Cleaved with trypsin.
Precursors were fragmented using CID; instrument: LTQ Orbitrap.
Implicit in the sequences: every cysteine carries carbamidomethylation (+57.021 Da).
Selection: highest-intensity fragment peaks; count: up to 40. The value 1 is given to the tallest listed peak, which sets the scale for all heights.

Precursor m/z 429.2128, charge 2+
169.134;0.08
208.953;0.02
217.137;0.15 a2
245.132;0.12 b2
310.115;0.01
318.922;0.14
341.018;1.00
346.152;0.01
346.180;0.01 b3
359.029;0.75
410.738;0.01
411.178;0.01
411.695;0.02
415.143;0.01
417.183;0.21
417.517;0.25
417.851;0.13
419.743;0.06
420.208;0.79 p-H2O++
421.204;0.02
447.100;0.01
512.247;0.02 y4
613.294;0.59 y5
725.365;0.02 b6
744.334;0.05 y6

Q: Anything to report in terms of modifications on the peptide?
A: No, there is none to report.

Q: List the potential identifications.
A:
1. IMTEHLN (very likely, 95%)

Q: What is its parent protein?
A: DNA-directed RNA polymerase subunit alpha (rpoA, P66705), residues 216 to 222.

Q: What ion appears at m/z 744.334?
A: m/z 744.334 is y6: the last 6 residues (MTEHLN), charge 1+.